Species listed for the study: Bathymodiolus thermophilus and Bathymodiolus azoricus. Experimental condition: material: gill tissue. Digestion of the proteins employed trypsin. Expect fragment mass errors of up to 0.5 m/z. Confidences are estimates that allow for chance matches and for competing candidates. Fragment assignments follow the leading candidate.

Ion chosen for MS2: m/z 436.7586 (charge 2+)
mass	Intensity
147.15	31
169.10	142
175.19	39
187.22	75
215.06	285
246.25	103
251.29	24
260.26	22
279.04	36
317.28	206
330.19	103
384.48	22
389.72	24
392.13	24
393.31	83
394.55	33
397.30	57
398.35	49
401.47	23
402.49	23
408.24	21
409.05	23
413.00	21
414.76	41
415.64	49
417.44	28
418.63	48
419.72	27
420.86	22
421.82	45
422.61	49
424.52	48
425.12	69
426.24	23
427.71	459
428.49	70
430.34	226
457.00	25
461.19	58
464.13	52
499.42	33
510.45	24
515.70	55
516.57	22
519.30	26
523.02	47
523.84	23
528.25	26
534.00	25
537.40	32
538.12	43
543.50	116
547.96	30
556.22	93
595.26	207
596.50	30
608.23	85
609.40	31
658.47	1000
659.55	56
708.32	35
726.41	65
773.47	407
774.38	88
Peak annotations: y1 +K 147.15, y2 +L 260.26, y3 +G 317.28, y4 +L 430.34, y5 +L 543.50, y6 +D 658.47, y7 +D 773.47, b2 +VD 215.06, b3 +D 330.19, b5 +LL 556.22, b7 +GL 726.41, b6-H2O 595.26, a2 187.22, precursor-H2O²⁺ 427.71, y6 isotope 659.55, y7 isotope 774.38
Best match: VDDLLGLK, secure
PTMs: none | Molecular formula: C39H69N9O13 | Calculated monoisotopic mass: 871.5015 Da | Intensity explained: 64% | Bonds covered: 7 of 7 | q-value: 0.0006 | Order not shown by the fragments: none